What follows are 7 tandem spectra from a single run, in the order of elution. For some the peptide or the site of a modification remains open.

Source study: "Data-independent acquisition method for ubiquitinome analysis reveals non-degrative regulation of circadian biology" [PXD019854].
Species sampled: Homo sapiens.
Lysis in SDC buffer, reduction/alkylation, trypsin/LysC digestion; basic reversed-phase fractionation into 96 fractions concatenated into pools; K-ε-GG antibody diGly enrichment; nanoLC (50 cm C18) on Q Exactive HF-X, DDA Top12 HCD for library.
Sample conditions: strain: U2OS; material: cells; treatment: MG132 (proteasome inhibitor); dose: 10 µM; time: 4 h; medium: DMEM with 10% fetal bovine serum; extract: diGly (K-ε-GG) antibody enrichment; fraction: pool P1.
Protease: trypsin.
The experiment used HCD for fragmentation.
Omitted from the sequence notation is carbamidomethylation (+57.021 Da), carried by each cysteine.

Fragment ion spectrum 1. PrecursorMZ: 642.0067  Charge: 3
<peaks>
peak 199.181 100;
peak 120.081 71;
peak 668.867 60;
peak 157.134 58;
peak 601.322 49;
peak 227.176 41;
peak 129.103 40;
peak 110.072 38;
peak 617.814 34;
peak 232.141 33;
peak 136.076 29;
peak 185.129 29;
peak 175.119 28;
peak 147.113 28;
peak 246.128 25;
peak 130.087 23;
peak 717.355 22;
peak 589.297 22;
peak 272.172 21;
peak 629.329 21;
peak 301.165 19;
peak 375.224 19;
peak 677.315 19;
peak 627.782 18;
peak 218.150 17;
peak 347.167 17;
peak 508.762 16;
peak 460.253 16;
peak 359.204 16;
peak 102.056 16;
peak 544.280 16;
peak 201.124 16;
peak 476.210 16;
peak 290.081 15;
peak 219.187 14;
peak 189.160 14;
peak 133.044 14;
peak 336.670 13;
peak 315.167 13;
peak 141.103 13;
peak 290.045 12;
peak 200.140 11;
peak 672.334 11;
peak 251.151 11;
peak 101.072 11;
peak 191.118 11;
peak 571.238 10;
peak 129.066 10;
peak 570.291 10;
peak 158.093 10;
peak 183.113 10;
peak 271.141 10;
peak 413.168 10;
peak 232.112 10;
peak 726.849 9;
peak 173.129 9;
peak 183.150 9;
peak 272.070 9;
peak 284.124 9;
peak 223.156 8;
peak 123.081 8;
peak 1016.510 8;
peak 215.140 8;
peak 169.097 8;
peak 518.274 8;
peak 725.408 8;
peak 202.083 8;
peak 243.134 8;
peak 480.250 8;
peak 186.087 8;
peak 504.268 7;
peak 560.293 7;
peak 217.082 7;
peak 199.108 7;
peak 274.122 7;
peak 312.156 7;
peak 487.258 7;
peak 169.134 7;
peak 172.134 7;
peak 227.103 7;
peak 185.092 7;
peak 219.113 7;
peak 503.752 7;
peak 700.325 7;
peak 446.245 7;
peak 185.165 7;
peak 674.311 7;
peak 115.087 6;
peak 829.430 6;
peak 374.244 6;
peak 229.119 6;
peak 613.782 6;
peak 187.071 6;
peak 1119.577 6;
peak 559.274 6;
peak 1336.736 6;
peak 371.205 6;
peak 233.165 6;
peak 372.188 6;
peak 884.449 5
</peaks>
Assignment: ALECLPSK[GG]EHVDVIAK at M+1
Confidence in the match: more likely than not, 70%
Peak annotations:
y1	147.113
y2	218.150
y11	1336.736
y11 2+	668.867
y12 2+	725.408
b2	185.129
y1-H2O	129.103
y1-NH3	130.087
y2-H2O	200.140
y2-NH3	201.124
a2	157.134
imm(E)	102.056
imm(H)	110.072
imm(C(cam))	133.044

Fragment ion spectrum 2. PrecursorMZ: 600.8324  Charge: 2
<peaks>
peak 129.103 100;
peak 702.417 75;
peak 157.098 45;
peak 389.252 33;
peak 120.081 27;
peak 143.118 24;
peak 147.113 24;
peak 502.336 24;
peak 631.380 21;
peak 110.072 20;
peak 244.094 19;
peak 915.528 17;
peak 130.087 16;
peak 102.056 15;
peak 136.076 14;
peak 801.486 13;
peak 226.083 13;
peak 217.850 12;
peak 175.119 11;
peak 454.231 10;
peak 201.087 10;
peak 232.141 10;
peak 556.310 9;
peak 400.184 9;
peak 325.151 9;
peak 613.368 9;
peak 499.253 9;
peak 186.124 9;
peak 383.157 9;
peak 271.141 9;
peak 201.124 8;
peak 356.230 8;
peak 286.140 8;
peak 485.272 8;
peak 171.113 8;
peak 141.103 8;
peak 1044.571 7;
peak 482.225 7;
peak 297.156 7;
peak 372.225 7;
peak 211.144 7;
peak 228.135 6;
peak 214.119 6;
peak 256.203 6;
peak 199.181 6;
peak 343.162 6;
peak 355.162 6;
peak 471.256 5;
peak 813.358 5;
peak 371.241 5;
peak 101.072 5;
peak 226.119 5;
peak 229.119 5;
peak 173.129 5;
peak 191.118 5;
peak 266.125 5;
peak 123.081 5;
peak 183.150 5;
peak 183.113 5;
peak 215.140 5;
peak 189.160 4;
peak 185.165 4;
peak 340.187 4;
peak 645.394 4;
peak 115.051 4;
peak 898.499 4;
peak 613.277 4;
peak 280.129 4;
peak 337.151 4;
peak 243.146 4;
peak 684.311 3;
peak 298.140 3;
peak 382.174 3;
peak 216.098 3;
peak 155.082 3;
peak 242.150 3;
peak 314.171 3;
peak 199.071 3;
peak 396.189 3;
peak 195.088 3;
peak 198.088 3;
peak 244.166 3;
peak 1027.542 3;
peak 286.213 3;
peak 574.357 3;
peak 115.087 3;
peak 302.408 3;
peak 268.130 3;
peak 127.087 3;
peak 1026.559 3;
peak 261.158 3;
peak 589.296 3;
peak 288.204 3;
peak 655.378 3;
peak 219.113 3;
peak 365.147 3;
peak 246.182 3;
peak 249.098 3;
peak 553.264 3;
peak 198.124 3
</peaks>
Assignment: GVENVAELK[GG]K
Confidence in the match: almost certain, 99%
Precursor mass error: -0.6 ppm
Matched intensity: 67%
Bond coverage: 8 of 9
From protein: Glycogen phosphorylase, liver form (PYGL, P06737)
Peak annotations:
y1	147.113
y2	389.252
y3	502.336
y4	631.380
y5	702.417
y6	801.486
y7	915.528
y8	1044.571
b2	157.098
b3	286.140
b4	400.184
b5	499.253
y1-NH3	130.087
y2-H2O	371.241
y2-NH3	372.225
y4-H2O	613.368
y7-NH3	898.499
y8-H2O	1026.559
y8-NH3	1027.542
b3-H2O	268.130
b4-H2O	382.174
b4-NH3	383.157
b5-NH3	482.225
b6-NH3	553.264
a2	129.103
a5	471.256
int VA-CO	143.118
int VA	171.113
int NV-CO	186.124
int AE	201.087
int VE-CO	201.124
int NV	214.119
int EN-CO	216.098
int EN-H2O	226.083
int VE	229.119
int EN	244.094
int AEL	314.171
int VEN-H2O	325.151
int VEN	343.162
int LK[GG]	356.230
int ELK[GG]	485.272
int AELK[GG]	556.310
imm(E)	102.056

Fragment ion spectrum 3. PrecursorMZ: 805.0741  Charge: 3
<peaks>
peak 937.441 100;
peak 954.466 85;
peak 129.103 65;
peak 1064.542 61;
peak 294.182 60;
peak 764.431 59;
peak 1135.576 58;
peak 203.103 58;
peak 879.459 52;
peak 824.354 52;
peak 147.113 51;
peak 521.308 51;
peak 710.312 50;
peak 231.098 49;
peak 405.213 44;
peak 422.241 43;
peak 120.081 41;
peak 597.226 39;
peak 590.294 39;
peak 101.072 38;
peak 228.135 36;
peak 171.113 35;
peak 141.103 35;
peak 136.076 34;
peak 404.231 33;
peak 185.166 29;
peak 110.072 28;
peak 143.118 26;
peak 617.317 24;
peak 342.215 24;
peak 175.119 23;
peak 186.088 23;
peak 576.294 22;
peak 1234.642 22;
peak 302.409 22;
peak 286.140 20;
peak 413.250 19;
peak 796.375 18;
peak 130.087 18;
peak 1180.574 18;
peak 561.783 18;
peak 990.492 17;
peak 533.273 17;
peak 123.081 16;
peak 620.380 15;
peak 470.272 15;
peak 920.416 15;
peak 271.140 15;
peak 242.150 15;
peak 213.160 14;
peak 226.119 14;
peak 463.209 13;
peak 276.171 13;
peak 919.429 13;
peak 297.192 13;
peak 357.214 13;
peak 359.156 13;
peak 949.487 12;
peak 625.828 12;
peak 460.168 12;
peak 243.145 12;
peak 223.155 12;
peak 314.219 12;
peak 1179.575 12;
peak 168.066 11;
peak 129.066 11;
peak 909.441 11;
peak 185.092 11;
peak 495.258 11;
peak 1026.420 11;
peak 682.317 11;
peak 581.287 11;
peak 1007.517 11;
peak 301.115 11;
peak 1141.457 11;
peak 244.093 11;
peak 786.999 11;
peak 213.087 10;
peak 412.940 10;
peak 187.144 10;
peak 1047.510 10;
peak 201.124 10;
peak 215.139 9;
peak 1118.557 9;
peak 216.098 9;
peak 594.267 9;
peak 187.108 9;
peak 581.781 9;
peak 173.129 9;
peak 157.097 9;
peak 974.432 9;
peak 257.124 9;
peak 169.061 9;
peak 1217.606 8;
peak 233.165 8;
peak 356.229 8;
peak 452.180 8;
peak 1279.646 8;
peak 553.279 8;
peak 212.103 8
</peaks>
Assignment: TENNDHINLKVAGQDGSVVQFK
Confidence in the match: more likely than not, 65%
Also possible: TENN[Deamidated]NHINLKVAGQDGSVVQFK, less likely, 15%; TEN[Deamidated]NNHINLKVAGQDGSVVQFK, less likely, 5%
Peak annotations, assuming the first:
y1	147.113
y2	294.182
y3	422.241
y4	521.308
y5	620.380
y7	764.431
y8	879.459
y9	1007.517
y10	1064.542
y11	1135.576
y12	1234.642
b2	231.098
b7	824.354
b10	1179.575
b10 2+	590.294
y1-H2O	129.103
y1-NH3	130.087
y2-H2O	276.171
y3-H2O	404.231
y3-NH3	405.213
y9-NH3	990.492
y9-H2O 2+	495.258
y10-NH3	1047.510
y11-NH3	1118.557
b2-H2O	213.087
b10-H2O 2+	581.287
b10-NH3 2+	581.781
a2	203.103
int VAG	228.135
int AGQ	257.124
int GQD	301.115
int NLK	356.229
int DGSV	359.156
imm(Q)	101.072
imm(H)	110.072
imm(F)	120.081

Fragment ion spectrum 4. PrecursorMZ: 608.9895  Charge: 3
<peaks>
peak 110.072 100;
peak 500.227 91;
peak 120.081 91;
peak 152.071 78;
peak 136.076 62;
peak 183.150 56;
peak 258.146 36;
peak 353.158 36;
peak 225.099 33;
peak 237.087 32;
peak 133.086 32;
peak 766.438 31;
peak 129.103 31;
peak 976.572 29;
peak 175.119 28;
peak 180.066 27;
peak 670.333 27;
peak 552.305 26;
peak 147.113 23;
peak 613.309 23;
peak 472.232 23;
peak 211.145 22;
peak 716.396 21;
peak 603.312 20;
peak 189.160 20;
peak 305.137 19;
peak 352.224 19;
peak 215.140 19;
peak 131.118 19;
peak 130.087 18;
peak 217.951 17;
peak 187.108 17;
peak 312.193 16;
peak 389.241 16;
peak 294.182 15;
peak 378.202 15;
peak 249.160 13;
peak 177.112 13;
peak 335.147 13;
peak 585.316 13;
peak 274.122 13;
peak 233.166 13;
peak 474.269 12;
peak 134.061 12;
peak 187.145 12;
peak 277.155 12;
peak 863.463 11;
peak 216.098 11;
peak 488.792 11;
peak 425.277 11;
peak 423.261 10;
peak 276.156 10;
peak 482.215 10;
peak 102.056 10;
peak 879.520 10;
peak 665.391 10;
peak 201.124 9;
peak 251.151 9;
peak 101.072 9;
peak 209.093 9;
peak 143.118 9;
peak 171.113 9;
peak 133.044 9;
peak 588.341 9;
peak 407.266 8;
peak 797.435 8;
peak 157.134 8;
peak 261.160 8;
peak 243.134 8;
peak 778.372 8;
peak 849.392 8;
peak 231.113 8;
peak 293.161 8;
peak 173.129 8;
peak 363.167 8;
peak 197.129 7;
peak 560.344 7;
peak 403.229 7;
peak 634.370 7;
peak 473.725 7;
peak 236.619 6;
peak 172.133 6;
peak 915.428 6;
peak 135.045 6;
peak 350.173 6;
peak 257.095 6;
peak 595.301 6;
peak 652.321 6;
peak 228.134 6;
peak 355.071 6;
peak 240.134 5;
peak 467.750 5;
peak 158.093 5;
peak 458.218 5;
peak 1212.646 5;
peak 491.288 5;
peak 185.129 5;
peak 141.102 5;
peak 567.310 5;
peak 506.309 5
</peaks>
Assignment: unidentified

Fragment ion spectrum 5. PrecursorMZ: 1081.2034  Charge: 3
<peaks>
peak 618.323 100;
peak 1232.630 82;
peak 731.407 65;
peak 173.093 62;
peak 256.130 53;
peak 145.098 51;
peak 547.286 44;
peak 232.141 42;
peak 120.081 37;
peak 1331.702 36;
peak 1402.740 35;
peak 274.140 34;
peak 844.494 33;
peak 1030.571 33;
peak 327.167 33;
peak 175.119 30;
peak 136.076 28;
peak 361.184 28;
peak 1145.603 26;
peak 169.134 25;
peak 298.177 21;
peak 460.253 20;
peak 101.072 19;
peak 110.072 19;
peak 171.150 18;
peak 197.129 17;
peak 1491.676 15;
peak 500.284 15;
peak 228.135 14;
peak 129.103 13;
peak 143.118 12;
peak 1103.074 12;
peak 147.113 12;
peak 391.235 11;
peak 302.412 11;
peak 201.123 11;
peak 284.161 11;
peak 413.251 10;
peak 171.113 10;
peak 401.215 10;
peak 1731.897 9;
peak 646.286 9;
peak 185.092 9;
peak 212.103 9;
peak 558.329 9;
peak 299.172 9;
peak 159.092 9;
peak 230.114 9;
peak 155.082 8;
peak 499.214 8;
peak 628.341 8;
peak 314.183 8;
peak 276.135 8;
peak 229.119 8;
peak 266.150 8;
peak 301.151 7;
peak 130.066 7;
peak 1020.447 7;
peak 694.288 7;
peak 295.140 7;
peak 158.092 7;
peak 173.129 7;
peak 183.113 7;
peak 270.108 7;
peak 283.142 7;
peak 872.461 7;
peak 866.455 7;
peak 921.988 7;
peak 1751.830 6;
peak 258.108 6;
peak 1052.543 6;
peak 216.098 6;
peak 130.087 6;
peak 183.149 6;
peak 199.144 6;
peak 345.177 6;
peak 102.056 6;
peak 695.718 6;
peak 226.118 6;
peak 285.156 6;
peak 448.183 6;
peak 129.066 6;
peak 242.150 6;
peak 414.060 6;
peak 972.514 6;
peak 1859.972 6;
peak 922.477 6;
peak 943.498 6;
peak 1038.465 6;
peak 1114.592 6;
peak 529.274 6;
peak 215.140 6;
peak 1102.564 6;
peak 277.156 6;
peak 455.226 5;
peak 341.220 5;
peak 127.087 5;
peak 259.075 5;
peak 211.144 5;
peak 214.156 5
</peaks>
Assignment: TATAN[Deamidated]GFQM[Oxidation]VTSGVQSK[GG]AVSDWLIASVEGR
Confidence in the match: highly likely, 85%
Precursor mass error: +5.0 ppm
Matched intensity: 72%
Bond coverage: 19 of 29
From protein: BOS complex subunit NCLN (NCLN, Q969V3)
Peak annotations:
y1	175.119
y2	232.141
y3	361.184
y4	460.253
y5	547.286
y6	618.323
y7	731.407
y8	844.494
y9	1030.571
y10	1145.603
y11	1232.630
y12	1331.702
y13	1402.740
y15	1731.897
y15 2+	866.455
y16	1859.972
y20 2+	1102.564
b2	173.093
b3	274.140
b4	345.177
b10	1038.465
y1-NH3	158.092
y5-H2O	529.274
y6-NH3 2+	301.151
b2-H2O	155.082
b3-H2O	256.130
b4-H2O	327.167
b6-H2O	499.214
b7-H2O	646.286
b10-H2O	1020.447
a2	145.098
int AV-CO	143.118
int AV	171.113
int VT-CO	173.129
int VT-H2O	183.113
int VT	201.123
int QS	216.098
int VQ	228.135
int VE	229.119
int FQ	276.135
int GVQ	285.156
int K[GG]A	314.183
int SK[GG]A	401.215
int K[GG]AV	413.251
int N[Deamidated]GFQ	448.183
int SK[GG]AV	500.284
imm(Q)	101.072
imm(E)	102.056
imm(F)	120.081
imm(W)	159.092
y20 2+ 13C	1103.074

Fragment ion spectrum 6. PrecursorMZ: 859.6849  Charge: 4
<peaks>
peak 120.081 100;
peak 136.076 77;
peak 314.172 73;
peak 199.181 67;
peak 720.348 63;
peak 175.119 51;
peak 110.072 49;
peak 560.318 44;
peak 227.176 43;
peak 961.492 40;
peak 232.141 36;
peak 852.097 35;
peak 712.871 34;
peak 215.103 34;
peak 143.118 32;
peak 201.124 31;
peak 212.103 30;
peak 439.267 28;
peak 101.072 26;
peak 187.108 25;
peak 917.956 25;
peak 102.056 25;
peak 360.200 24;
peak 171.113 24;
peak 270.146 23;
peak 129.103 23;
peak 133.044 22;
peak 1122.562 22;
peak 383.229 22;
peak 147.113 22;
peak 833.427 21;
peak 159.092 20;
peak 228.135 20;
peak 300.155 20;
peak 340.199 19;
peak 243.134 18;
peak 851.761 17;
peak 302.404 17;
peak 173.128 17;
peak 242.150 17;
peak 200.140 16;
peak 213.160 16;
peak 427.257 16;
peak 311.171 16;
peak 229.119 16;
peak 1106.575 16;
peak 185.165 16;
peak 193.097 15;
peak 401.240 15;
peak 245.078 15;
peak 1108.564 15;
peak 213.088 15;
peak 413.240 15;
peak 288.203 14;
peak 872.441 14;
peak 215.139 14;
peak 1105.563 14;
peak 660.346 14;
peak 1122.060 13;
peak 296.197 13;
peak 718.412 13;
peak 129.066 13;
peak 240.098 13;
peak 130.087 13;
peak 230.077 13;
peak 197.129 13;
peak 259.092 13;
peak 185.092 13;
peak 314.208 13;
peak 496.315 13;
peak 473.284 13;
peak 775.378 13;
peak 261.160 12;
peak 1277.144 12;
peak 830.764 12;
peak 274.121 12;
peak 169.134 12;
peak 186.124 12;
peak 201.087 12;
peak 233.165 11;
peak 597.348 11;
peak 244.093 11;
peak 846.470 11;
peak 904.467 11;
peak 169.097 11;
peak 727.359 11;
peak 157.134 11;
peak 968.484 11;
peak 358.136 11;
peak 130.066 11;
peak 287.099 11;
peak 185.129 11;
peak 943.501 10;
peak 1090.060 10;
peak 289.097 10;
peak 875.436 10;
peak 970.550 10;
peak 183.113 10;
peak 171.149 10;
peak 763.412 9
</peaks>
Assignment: LLSSILEEQLDEETPK[GG]VCQFGALCSLQGR at M+1
Confidence in the match: almost certain, 98%
Matched intensity: 37%
Bond coverage: 15 of 28
From protein: Sacsin (SACS, Q9NZJ4)
Peak annotations:
y1	175.119
y2	232.141
y3	360.200
y4	473.284
y5	560.318
y6	720.348
y7	833.427
y8	904.467
y9	961.492
y10	1108.564
y15 2+	917.956
y16 2+	968.484
b2	227.176
b3	314.208
b4	401.240
b3-H2O	296.197
b4-H2O	383.229
b5-H2O	496.315
a2	199.181
int GAL	242.150
int PK[GG]V	439.267
int PK[GG]VCQ	727.359
imm(Q)	101.072
imm(E)	102.056
imm(F)	120.081
imm(C(cam))	133.044

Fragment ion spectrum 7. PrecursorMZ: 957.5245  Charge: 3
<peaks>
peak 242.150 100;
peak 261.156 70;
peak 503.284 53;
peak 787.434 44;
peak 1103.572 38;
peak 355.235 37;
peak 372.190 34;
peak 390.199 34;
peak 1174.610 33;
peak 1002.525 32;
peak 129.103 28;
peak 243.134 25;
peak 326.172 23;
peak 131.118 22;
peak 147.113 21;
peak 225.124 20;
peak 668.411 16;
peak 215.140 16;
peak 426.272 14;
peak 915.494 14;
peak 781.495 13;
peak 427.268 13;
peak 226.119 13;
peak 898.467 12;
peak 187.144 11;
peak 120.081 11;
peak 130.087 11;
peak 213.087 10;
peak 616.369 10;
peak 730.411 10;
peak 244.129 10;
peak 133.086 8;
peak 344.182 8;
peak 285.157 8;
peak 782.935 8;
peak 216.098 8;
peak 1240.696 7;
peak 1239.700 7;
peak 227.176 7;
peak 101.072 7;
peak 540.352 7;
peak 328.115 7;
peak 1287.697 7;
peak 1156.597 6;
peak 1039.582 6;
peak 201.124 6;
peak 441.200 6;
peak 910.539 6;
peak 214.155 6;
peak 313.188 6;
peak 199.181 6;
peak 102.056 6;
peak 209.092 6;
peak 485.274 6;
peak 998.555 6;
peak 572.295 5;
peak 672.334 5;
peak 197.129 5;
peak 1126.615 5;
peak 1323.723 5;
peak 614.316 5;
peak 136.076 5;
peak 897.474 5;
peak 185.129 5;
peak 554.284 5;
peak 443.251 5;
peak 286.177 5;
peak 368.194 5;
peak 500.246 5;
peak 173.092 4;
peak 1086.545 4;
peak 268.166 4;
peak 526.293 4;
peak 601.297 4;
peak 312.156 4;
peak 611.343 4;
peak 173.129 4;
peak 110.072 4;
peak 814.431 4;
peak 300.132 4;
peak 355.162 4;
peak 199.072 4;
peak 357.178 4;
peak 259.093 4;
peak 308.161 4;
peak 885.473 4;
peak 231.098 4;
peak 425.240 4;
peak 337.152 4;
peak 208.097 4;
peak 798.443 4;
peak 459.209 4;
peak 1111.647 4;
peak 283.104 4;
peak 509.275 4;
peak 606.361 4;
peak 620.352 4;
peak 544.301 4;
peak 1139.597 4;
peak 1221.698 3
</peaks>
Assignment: IQLAK[GG]LEESLLETLATSQGNILENK at M+1
Confidence in the match: almost certain, 99%
Matched intensity: 84%
Bond coverage: 21 of 24
From protein: Cytoplasmic dynein 2 heavy chain 1 (DYNC2H1, Q8NCM8)
Peak annotations:
y1	147.113
y2	261.156
y3	390.199
y4	503.284
y5	616.369
y6	730.411
y7	787.434
y8	915.494
y9	1002.525
y10	1103.572
y11	1174.610
y12	1287.697
b2	242.150
b3	355.235
b4	426.272
b5	668.411
b6	781.495
b7	910.539
b8	1039.582
b9	1126.615
b10	1239.700
b10 2+	620.352
b22 2+	1240.696
y1-H2O	129.103
y1-NH3	130.087
y2-NH3	244.129
y3-H2O	372.190
y4-H2O	485.274
y8-H2O	897.474
y8-NH3	898.467
y10-NH3	1086.545
y11-H2O	1156.597
b2-NH3	225.124
b10-H2O	1221.698
b10-H2O 2+	611.343
b13-H2O 2+	782.935
a2	214.155
int AT	173.092
int SL-CO	173.129
int LA	185.129
int TL-CO	187.144
int TL-H2O	197.129
int LL-CO	199.181
int SL	201.124
int ET-H2O	213.087
int TL	215.140
int SQ	216.098
int LL	227.176
int ET	231.098
int LE	243.134
int EE	259.093
int TLA-H2O	268.166
int GNI	285.157
int TLA	286.177
int QGN	300.132
int QLA	313.188
int LET-H2O	326.172
int LET	344.182
int LEN	357.178
int LAK[GG]	427.268
int ESLL	443.251
int LEES	459.209
int LAK[GG]L	540.352
int K[GG]LEE	614.316
imm(Q)	101.072
imm(E)	102.056